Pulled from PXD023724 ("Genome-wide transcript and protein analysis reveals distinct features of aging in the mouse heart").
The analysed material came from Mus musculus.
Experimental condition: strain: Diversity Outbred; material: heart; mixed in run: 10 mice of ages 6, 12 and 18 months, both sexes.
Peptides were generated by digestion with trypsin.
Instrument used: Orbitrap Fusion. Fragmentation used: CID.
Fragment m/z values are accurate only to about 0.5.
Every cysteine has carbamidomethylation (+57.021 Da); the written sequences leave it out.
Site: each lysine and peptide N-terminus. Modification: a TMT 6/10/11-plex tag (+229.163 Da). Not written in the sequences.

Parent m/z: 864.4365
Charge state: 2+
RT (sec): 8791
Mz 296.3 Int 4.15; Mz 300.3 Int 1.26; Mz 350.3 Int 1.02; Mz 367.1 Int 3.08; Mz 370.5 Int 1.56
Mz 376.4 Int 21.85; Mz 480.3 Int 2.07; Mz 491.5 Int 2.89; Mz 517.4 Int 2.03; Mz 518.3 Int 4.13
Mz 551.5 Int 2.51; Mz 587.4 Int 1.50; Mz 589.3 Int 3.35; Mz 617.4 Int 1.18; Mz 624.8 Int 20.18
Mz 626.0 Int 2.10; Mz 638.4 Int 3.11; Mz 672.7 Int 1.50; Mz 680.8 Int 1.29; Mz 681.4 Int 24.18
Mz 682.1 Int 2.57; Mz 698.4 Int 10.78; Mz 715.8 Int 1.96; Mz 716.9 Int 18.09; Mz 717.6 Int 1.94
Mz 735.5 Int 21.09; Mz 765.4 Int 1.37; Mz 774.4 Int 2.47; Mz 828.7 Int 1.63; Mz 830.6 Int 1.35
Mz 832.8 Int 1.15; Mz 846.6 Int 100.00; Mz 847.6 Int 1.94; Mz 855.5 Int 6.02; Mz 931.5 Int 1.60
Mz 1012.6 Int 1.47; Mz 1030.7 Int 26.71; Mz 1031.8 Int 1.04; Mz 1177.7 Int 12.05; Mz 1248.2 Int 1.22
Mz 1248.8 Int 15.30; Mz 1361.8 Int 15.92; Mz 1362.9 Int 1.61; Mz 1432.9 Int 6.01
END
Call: ELDQDTVFALANY
Reliability: 0.99
Next best: none found
Elemental formula: C75[13C]4H119N16[15N]O26; Monoisotopic mass: 1726.8617 Da; Error: -1.9 ppm; Explained intensity: 37%; Bond coverage: 6 of 12; Cleavage: one end was not made by the enzyme
Peak identities: 1030.7 -> b7 | 681.4 -> y6-NH3 | 1361.8 -> b10 | 1248.8 -> b9 | 1177.7 -> b8 | 698.4 -> y6 or b4-NH3 | 855.5 -> precursor-H2O++ | 1432.9 -> b11 | 296.3 -> y2 | 367.1 -> y3 | 551.5 -> y5 | 480.3 -> y4 | 1362.9 -> b10 M+1 | 587.4 -> b3 | 1012.6 -> b7-H2O | 1031.8 -> b7 M+1